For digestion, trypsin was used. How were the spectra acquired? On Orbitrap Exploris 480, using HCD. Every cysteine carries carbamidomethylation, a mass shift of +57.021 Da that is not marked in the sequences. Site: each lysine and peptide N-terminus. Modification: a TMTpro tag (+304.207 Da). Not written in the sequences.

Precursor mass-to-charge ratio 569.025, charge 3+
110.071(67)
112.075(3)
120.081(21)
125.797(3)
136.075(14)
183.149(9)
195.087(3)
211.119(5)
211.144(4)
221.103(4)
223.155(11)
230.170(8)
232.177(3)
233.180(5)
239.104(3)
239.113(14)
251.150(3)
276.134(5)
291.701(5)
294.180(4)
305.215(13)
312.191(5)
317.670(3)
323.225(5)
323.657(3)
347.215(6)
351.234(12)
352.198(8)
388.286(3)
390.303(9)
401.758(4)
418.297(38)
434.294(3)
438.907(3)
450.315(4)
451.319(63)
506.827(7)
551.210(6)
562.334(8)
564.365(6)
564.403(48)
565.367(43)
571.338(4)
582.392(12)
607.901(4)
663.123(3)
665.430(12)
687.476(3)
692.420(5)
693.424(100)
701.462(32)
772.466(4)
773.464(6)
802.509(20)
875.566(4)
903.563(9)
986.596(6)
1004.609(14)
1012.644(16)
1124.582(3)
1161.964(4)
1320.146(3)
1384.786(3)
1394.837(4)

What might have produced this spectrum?
1. LFQPLTHLK [0.99]

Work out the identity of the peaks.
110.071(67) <imm H>
112.075(3) <?>
120.081(21) <imm F>
125.797(3) <?>
136.075(14) <?>
183.149(9) <internal PL-CO>
195.087(3) <?>
211.119(5) <internal TH-CO>
211.144(4) <internal PL>
221.103(4) <internal TH-H2O>
223.155(11) <internal HL-CO>
230.170(8) <?>
232.177(3) <?>
233.180(5) <?>
239.104(3) <?>
239.113(14) <internal TH>
251.150(3) <internal HL>
276.134(5) <internal FQ>
291.701(5) <?>
294.180(4) <internal PLT-H2O>
305.215(13) <cleaved tag>
312.191(5) <internal PLT>
317.670(3) <?>
323.225(5) <?>
323.657(3) <?>
347.215(6) <?>
351.234(12) <y3^2>
352.198(8) <internal LTH>
388.286(3) <?>
390.303(9) <a1>
401.758(4) <y4^2>
418.297(38) <b1>
434.294(3) <y1-NH3>
438.907(3) <?>
450.315(4) <?>
451.319(63) <y1>
506.827(7) <y6^2>
551.210(6) <?>
562.334(8) <b7-H2O^2>
564.365(6) <?>
564.403(48) <y2>
565.367(43) <b2>
571.338(4) <b7^2>
582.392(12) <?>
607.901(4) <?>
663.123(3) <?>
665.430(12) <a3>
687.476(3) <?>
692.420(5) <?>
693.424(100) <b3>
701.462(32) <y3>
772.466(4) <b4-H2O>
773.464(6) <?>
802.509(20) <y4>
875.566(4) <a5>
903.563(9) <b5>
986.596(6) <b6-H2O>
1004.609(14) <b6>
1012.644(16) <y6>
1124.582(3) <?>
1161.964(4) <?>
1320.146(3) <?>
1384.786(3) <?>
1394.837(4) <?>

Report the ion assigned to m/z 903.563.
m/z 903.563 is due to b5, that is, the first 5 residues (LFQPL), charge 1+.

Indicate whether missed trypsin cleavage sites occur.
No missed sites.

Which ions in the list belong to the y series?
y1, y2, y3, y4 and y6.